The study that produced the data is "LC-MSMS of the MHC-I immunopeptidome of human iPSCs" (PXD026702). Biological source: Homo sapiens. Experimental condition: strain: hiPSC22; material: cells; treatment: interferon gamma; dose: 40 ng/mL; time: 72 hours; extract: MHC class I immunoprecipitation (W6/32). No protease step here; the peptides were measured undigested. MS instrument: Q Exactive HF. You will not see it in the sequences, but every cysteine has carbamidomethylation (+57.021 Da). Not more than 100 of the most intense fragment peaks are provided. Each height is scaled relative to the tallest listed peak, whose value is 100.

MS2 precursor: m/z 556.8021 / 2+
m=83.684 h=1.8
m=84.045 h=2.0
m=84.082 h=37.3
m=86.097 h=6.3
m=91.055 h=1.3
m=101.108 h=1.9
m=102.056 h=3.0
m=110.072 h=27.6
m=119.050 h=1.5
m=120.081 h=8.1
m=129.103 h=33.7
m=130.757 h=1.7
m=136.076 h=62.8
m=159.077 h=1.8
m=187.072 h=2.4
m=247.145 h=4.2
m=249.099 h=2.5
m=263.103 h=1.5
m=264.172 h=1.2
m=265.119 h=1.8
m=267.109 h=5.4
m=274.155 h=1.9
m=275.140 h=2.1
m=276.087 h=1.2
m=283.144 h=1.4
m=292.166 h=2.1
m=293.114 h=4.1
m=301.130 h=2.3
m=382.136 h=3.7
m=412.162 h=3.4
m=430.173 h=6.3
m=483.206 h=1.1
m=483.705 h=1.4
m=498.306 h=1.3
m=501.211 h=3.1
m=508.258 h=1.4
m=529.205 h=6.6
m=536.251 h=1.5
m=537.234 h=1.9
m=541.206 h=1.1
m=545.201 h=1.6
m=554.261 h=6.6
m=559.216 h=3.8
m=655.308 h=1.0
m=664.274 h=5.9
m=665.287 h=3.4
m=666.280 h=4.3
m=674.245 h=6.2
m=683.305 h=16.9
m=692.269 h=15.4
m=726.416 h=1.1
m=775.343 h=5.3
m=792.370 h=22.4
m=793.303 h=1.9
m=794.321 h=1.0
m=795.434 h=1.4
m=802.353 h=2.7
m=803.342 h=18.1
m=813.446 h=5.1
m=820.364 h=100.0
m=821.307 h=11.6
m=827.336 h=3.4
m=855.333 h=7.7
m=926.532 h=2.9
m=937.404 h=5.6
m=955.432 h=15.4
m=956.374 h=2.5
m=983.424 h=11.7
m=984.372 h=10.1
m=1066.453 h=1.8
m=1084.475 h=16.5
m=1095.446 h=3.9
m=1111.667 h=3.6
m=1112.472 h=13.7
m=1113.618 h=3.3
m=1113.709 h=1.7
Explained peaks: 498.306 y4, 726.416 y6 +DI, 813.446 y7 +S, 926.532 y8 +I, 187.072 b2 +GE, 795.434 y7-H2O, 159.077 a2, 84.045 imm(E-H2O), 84.082 imm(K-NH3), 86.097 imm(L/I), 101.108 imm(K), 102.056 imm(E), 110.072 imm(H)
Interpretation: GEISDIHTKL (prob. 0.90)
Theoretical neutral mass: 1111.5873 Da